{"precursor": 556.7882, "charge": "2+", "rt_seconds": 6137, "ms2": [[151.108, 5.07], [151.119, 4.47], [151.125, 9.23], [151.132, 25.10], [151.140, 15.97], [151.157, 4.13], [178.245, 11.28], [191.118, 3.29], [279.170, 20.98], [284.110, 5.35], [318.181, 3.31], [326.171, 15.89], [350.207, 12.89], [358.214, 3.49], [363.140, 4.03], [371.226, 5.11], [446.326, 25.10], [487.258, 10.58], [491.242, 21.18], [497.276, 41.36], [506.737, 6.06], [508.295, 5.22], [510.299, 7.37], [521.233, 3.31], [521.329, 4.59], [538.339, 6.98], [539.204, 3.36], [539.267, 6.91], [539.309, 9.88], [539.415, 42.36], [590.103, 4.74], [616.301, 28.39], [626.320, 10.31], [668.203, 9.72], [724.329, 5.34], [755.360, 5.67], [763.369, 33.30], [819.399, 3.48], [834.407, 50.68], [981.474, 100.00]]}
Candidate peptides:
#1 LLMEEFAFL, 99%
Mods: none | Chemical formula: C54H81N9O14S | Calculated mass: 1111.5624 Da | Precursor mass error: -0.5 ppm | Explained intensity: 53% | Bond coverage: 6 of 8 | Taxon: Homo sapiens | Residues the ladder does not order: L1-M3
Peak annotations: y(2) 279.170, y(3) 350.207, y(4) 497.276, y(5) 626.320, y(6) 755.360, b(3) 358.214, b(4) 487.258, b(5) 616.301, b(6) 763.369, b(7) 834.407, b(8) 981.474

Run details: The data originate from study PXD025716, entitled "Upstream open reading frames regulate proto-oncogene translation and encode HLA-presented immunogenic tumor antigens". In terms of species, the sample is from Homo sapiens. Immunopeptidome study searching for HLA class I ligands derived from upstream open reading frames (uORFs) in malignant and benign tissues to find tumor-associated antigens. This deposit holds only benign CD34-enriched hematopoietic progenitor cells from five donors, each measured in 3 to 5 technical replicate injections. The sample: material: CD34-enriched hematopoietic progenitor cells from mobilized blood; clinical group: benign (no hematological malignancy); extract: HLA class I peptides (W6/32 immunoaffinity); method: nano-LC-MS/MS, Orbitrap Fusion Lumos, CID, positive. Digestion enzyme: none used. Fragmentation technique: CID.